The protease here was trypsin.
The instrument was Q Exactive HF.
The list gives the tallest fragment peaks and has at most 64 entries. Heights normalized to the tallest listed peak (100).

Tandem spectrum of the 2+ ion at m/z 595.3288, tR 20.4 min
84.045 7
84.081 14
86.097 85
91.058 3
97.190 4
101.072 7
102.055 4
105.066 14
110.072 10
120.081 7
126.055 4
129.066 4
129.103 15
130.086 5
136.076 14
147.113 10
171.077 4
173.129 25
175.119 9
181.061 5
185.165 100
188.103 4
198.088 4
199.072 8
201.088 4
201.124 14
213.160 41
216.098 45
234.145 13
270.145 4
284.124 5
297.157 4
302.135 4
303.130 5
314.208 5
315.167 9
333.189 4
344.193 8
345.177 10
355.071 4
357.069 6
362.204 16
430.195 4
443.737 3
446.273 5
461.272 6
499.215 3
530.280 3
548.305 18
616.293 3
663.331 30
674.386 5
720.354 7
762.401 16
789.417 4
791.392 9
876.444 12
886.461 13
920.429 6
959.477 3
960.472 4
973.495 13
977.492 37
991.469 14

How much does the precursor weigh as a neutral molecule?
1188.643 Da, which is the difference m/z − 1.00728 multiplied by 2.

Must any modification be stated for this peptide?
Negative.

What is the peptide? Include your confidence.
LVTNVDSVQSK [0.99]

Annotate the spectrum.
185.17 a2
86.10 immonium L/I
216.10 internal TN
213.16 b2
977.49 y9
663.33 y6
173.13 internal VT-CO
548.31 y5
362.20 y3
762.40 y7
129.10 y1-H2O
201.12 internal VT
84.08 immonium K-NH3
234.15 y2
876.44 y8
147.11 y1
345.18 y3-NH3
315.17 internal VTN
344.19 y3-H2O
101.07 immonium Q
84.05 immonium Q-NH3
461.27 y4
284.12 internal VDS-H2O
314.21 b3
130.09 y1-NH3
188.10 internal TN-CO
198.09 internal TN-H2O
430.20 internal TNVD
297.16 internal VTN-H2O
960.47 y9-NH3
302.14 internal VDS
959.48 y9-H2O

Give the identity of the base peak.
It is a2 at m/z 185.165: the first 2 residues (LV), charge 1+, minus CO.

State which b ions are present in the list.
b2 and b3.